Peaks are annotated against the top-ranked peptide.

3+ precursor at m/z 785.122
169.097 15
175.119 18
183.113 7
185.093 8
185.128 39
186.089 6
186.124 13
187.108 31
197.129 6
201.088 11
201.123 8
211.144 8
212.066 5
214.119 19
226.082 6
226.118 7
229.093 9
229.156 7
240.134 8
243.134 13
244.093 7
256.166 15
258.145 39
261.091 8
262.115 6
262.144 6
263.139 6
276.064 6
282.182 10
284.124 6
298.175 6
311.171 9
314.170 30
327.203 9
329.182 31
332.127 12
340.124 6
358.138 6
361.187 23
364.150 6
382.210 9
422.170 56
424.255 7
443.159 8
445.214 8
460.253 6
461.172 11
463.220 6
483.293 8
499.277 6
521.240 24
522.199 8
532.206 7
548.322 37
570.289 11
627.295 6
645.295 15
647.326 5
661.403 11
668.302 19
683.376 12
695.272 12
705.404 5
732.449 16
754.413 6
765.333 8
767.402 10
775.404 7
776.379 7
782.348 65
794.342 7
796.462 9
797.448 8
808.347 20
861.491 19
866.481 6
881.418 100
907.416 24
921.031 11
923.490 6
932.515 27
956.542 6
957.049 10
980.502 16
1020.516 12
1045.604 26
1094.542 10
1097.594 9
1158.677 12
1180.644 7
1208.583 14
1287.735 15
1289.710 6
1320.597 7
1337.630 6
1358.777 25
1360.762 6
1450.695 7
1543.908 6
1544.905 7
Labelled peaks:
b2-H2O: 169.097
y1: 175.119
b2: 187.108
b3-H2O: 240.134
int AAI: 256.166
b3: 258.145
int IAP: 282.182
int PSL: 298.175
b4-H2O: 311.171
int AEI: 314.170
int AAIA: 327.203
b4: 329.182
b5-H2O: 424.255
int PSLK[Carbamidomethyl]: 483.293
y4: 548.322
y5: 661.403
int PSLK[Carbamidomethyl]AE: 683.376
y6: 732.449
y7: 861.491
y16 2+: 921.031
y8: 932.515
y17 2+: 956.542
y17 2+ isotope: 957.049
y9: 1045.604
y10: 1158.677
y11: 1287.735
y12: 1358.777
y13: 1543.908
y13 isotope: 1544.905
Putative peptide: SVAAIAPSLK[Carbamidomethyl]AEILAEALPYIR [70%]; alternatively other [30%]
Observed mass: 2352.344 Da

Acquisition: Biological source: Cupriavidus metallidurans CH34. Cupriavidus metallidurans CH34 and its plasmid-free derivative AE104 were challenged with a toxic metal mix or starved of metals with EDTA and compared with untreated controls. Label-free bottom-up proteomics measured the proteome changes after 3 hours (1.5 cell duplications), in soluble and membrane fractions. Recorded for this sample: medium: Tris-buffered mineral salt medium with sodium gluconate. Digest: trypsin. Spectra were recorded on Orbitrap Exploris 480 using HCD fragmentation.